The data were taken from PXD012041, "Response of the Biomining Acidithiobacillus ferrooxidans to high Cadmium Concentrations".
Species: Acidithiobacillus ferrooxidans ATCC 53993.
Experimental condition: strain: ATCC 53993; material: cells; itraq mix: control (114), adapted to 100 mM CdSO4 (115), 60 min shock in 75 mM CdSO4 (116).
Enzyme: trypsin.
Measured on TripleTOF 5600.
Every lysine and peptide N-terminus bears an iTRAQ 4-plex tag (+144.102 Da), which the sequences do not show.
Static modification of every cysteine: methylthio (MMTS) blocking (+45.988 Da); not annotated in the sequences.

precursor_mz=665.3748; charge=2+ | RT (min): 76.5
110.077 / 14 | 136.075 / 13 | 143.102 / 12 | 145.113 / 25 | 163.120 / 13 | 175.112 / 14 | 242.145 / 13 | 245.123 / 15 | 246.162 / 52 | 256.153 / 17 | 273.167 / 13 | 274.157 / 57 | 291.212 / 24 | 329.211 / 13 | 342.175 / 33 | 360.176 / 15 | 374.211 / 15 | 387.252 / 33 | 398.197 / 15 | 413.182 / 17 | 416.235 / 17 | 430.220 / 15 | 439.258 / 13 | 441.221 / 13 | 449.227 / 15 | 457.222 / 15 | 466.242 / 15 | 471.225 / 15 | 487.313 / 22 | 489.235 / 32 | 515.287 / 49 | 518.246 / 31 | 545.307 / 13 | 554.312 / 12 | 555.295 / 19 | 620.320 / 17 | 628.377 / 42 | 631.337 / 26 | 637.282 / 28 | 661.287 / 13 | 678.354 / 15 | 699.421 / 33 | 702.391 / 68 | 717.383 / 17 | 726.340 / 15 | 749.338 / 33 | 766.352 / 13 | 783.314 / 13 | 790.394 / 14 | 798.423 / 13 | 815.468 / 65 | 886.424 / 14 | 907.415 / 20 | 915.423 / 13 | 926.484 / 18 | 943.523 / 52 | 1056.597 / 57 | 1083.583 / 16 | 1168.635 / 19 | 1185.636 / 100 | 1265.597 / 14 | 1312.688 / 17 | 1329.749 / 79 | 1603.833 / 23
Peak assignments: 1329.749 parent | 702.391 y7 | 815.468 y8 | 274.157 b1 | 1056.597 y10 | 943.523 y9 | 515.287 b3 | 628.377 b4 | 699.421 b5 | 245.123 y2-NH3
ID: ELQLAIAANSR
Est. probability: 99%
PTMs: only the fixed ones
Formula: C54[13C]3H100N17[15N]O18
Theoretical neutral mass: 1328.7534 Da
Mass error: -13.8 ppm
Share of listed intensity explained: 33%
Bond coverage: 5 of 10
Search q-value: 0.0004
Measured neutral mass: 1328.735 Da
Order not fixed by the main ion series: I6-R11